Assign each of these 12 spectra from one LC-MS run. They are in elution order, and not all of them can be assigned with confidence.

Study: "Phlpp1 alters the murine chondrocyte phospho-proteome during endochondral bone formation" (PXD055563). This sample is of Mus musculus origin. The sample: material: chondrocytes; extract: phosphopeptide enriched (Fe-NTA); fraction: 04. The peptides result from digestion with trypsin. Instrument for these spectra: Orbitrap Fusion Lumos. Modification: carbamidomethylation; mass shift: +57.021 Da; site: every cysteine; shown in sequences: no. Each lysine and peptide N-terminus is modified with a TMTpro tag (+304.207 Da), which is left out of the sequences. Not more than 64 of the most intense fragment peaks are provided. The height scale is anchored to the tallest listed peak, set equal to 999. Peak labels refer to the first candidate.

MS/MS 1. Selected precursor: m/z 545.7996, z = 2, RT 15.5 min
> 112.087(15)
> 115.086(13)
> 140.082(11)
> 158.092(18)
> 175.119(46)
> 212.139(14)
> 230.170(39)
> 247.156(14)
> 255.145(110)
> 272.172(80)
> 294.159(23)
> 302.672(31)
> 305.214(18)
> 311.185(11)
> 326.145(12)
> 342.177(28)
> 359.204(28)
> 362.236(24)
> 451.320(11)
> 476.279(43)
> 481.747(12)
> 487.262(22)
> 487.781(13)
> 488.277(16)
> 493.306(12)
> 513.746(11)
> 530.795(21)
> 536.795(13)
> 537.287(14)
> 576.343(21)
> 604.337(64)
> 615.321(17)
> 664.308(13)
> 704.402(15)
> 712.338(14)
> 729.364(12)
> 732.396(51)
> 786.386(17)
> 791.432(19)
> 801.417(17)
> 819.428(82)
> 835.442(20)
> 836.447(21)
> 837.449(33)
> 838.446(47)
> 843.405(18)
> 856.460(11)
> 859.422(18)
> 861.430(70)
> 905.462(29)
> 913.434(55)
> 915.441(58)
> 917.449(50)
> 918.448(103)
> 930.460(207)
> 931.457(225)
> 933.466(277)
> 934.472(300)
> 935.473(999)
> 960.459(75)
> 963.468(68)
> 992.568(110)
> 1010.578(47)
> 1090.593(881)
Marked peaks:
175.119  y1+ +R
272.172  y2+ +P
729.364  y6+
362.236  b1+ +G
704.402  b4+ +DAR
819.428  b5+ +D
158.092  y1-NH3+
255.145  y2-NH3+
712.338  y6-NH3+
801.417  b5-H2O+
791.432  a5+
536.795  p-H2O++
537.287  p-NH3++
1090.593  p+
112.087  imm(R-NH3)
305.214  tag ion
Match: GDARDPR, probability 0.45; else anything else, probability 0.55

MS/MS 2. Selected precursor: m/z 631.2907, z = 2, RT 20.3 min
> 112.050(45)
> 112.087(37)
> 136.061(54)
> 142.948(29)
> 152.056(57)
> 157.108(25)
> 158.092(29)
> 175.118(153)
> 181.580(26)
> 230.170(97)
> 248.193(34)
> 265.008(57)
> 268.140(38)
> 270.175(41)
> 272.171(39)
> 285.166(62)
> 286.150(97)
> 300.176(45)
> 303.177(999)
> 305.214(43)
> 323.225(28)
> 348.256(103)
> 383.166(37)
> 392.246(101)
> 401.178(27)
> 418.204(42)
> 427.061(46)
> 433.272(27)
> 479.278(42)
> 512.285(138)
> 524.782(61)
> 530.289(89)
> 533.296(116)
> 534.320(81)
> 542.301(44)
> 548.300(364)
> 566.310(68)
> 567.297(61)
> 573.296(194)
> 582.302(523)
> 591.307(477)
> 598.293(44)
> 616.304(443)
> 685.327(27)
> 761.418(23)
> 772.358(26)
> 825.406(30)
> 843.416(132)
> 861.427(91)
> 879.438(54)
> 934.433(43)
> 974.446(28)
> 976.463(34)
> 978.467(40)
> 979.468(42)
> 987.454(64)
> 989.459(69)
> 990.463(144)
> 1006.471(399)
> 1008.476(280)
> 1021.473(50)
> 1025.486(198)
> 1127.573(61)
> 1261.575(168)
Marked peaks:
175.118  y1+ +R
616.304  y5+
392.246  b1+ +S
479.278  b2+ +S
157.108  y1-H2O+
158.092  y1-NH3+
598.293  y5-H2O+
685.327  y6-H3PO4+
772.358  y7-H3PO4+
548.300  b3-H3PO4+
582.302  p-H3PO4++
1261.575  p+
112.087  imm(R-NH3)
305.214  tag ion
Match: SSS(ph)TQPDR, probability 0.30; else SSST(ph)QPDR, probability 0.25; else anything else, probability 0.45
The site of the modification is ambiguous.

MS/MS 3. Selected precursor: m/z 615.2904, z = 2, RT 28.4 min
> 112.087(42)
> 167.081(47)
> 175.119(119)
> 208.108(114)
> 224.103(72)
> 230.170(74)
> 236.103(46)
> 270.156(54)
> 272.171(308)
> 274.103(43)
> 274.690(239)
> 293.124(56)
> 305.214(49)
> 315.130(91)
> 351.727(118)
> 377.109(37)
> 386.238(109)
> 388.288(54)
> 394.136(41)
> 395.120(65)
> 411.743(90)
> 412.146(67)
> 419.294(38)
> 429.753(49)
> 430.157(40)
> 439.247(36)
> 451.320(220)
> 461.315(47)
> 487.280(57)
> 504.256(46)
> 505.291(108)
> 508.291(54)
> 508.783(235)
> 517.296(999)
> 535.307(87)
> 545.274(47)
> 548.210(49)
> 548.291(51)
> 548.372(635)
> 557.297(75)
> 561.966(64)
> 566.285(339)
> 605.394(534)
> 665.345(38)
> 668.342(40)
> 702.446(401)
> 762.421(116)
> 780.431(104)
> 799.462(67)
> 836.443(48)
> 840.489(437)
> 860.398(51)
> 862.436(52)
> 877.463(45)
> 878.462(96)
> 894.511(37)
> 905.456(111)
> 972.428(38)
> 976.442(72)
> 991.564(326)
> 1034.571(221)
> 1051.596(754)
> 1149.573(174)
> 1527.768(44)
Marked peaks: nothing assigned
Match: not identified

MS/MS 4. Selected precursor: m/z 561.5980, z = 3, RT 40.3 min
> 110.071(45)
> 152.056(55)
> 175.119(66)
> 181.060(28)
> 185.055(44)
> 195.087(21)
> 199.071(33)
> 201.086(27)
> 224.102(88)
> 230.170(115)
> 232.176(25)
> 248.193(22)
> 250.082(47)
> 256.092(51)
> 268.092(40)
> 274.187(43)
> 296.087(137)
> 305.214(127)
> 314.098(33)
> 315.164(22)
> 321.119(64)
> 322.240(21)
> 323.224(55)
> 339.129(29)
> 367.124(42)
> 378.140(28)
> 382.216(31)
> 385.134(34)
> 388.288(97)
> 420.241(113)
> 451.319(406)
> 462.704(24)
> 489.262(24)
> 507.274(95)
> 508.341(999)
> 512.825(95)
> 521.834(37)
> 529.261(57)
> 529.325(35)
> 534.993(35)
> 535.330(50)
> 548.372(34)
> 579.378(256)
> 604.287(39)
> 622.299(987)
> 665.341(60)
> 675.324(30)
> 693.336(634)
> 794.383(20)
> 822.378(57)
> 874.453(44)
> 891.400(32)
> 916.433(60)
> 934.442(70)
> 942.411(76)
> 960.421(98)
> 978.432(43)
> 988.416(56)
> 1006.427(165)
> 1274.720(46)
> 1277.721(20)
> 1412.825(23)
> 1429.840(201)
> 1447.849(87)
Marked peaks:
451.319  y1+ +K
508.341  y2+ +G
579.378  y3+ +A
420.241  b1+ +D
507.274  b2+ +S
622.299  b3+ +D
693.336  b4+ +A
822.378  b5+ +E
382.216  y5-H3PO4++
489.262  b2-H2O+
604.287  b3-H2O+
675.324  b4-H2O+
891.400  b6-H3PO4+
1006.427  b7-H3PO4+
665.341  a4+
794.383  a5+
201.086  int. AE
305.214  tag ion
Match: DSDAES(ph)DAGK, probability 0.99

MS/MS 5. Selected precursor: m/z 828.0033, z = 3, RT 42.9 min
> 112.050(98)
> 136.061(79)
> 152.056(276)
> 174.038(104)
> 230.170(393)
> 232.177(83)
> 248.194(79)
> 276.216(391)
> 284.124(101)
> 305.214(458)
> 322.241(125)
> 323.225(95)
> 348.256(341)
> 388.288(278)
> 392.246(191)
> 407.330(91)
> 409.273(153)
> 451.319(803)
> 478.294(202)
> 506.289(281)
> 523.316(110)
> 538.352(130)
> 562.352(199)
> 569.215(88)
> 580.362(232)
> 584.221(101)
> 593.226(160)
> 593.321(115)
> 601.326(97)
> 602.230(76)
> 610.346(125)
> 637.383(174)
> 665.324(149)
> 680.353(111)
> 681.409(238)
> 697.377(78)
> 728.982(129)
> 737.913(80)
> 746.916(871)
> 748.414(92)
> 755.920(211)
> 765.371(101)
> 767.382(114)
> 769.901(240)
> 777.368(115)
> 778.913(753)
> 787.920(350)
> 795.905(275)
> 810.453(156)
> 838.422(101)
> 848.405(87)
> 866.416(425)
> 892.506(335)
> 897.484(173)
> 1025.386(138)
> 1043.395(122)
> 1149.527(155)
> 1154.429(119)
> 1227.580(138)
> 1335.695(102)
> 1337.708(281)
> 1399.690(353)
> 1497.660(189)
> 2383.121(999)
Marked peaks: nothing assigned
Match: no peptide assigned

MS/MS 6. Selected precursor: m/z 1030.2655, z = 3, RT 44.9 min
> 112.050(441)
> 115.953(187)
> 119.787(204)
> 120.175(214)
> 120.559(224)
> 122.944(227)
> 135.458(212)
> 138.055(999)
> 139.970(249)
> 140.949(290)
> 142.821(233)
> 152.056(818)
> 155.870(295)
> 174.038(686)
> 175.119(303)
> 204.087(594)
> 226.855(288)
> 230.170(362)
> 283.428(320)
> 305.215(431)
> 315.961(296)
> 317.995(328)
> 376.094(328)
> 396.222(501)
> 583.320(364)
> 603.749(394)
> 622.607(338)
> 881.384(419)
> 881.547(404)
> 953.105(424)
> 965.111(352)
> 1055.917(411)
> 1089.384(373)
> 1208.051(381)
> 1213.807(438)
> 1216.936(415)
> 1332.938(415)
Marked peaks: nothing assigned
Match: no confident match

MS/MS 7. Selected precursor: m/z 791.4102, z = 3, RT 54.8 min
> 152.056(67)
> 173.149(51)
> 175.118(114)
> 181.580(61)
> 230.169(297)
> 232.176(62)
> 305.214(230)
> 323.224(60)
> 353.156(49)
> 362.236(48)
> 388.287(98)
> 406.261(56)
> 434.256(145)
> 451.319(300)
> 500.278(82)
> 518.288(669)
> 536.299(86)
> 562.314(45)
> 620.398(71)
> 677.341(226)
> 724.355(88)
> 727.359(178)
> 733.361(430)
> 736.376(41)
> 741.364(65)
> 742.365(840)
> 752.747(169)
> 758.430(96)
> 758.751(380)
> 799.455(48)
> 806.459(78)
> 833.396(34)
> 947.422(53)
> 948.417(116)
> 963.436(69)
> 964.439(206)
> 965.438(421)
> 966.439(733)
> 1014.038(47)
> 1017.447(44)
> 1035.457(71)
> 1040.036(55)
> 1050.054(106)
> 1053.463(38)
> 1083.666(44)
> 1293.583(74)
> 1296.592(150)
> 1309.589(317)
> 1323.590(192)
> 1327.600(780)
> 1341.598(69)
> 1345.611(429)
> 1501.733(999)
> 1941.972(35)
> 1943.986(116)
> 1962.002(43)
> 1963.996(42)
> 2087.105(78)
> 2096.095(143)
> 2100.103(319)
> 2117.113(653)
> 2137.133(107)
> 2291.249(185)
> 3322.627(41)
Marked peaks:
451.319  y1+ +K
620.398  y5++
434.256  b1+ +E
562.314  b2+ +Q
677.341  b3+ +D
799.455  y9-H3PO4++
833.396  b5-H3PO4+
1035.457  b7-H3PO4+
406.261  a1+
758.751  p-H3PO4+++
305.214  tag ion
Match: EQDS(ph)SSDELNKK, probability 0.40; else EQDSS(ph)SDELNKK, probability 0.35; else EQDSSS(ph)DELNKK, probability 0.10
The site of the modification is ambiguous.

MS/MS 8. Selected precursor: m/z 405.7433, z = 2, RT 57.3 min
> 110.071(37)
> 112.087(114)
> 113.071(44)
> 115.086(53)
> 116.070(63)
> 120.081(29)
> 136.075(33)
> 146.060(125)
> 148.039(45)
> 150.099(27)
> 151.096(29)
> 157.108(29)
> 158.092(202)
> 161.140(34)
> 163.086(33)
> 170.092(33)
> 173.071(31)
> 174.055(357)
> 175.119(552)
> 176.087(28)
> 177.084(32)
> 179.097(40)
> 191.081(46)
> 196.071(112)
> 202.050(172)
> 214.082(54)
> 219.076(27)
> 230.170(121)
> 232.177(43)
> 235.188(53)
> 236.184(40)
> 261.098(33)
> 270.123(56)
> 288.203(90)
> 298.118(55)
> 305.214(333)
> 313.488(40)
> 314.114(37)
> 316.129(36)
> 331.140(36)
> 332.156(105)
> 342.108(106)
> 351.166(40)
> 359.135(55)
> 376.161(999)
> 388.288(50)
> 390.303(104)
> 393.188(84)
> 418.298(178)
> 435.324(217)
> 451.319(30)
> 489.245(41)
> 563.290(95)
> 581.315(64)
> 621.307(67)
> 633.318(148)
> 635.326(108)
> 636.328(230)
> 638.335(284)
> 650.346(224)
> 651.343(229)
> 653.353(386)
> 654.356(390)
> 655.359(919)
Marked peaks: nothing assigned
Match: no confident match

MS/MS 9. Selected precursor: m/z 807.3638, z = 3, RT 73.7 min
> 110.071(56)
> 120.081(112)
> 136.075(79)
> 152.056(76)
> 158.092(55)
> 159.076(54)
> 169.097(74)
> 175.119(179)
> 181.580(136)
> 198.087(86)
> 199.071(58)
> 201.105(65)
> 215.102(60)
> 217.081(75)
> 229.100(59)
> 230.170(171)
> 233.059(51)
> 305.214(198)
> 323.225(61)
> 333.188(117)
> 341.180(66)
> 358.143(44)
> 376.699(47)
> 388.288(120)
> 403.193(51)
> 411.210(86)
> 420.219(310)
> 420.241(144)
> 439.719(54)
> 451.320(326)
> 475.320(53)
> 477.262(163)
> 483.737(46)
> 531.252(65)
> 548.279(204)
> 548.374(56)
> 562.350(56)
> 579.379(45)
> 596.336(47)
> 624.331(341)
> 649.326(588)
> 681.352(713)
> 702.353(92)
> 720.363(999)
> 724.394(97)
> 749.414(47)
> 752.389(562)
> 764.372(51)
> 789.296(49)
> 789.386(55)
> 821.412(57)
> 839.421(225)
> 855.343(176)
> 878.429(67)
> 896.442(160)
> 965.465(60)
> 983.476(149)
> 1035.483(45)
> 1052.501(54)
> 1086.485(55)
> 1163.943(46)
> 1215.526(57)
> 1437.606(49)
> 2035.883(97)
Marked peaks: nothing assigned
Match: no confident match

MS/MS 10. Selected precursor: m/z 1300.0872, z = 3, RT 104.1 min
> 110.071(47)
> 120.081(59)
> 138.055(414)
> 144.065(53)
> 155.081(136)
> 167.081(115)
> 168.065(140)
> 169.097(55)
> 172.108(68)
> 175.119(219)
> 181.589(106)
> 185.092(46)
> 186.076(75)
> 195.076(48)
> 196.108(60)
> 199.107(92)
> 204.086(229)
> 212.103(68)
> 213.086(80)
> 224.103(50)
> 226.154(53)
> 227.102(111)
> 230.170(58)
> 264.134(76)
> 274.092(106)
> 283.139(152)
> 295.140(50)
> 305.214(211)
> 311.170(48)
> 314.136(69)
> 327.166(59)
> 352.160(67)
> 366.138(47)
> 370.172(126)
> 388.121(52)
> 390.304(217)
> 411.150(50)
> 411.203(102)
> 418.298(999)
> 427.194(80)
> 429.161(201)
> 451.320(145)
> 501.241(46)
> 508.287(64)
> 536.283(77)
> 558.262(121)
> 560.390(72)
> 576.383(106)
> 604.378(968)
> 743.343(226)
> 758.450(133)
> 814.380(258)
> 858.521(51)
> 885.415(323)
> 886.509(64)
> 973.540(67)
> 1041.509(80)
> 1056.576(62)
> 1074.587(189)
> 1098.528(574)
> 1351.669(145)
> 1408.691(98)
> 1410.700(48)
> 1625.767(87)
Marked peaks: nothing assigned
Match: unassigned

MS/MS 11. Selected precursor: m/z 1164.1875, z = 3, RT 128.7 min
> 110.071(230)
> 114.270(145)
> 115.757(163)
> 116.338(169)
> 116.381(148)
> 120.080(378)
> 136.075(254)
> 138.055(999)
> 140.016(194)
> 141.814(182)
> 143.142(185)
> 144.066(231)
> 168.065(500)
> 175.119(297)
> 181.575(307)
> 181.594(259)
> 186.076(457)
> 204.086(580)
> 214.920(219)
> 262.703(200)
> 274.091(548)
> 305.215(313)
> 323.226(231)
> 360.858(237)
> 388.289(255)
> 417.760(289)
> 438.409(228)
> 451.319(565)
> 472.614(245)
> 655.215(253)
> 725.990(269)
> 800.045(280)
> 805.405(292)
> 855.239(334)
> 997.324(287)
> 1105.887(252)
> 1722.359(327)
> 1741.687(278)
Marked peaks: nothing assigned
Match: unidentified

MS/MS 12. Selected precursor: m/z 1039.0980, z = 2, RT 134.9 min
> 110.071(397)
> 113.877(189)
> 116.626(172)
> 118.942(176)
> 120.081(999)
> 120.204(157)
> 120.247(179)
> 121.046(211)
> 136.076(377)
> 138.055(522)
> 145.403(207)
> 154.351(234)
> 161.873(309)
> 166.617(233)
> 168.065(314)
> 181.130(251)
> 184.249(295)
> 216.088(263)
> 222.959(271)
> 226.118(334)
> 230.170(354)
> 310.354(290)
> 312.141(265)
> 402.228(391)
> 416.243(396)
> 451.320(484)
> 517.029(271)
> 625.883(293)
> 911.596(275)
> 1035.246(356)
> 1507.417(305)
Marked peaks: nothing assigned
Match: not identified